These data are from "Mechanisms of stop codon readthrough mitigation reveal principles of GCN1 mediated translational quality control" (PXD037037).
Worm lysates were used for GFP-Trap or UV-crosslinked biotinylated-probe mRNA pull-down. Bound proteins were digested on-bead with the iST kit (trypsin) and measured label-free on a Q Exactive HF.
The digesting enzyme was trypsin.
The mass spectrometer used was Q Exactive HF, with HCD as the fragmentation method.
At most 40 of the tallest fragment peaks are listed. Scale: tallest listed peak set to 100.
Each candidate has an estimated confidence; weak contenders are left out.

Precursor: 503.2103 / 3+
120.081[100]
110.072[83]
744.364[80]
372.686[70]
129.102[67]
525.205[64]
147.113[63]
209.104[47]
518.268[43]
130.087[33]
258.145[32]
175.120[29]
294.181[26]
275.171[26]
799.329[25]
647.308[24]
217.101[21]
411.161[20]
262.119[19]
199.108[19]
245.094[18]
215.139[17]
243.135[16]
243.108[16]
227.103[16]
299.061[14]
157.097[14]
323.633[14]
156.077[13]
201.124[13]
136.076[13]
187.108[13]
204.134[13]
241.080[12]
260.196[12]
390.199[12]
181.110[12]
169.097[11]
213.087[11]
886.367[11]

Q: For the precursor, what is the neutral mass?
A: 1506.609 Da; that is (m/z − 1.00728) times 3.

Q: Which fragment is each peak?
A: 147.113 -> y1 | 294.181 -> y2 | 799.329 -> y6 | 886.367 -> y7 | 209.104 -> b2 | 411.161 -> b4 | 525.205 -> b5 | 129.102 -> y1-H2O | 130.087 -> y1-NH3 | 181.110 -> a2 | 110.072 -> H immonium | 120.081 -> F immonium

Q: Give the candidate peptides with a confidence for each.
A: HASDNPSC[Carbamidomethyl]SEEFK
How sure: 0.99

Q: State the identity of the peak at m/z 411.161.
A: The identity of the m/z 411.161 peak is b4: the first 4 residues (HASD), charge 1+.

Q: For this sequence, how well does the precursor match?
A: m/z (calc) = 503.2088; error = +3.0 ppm.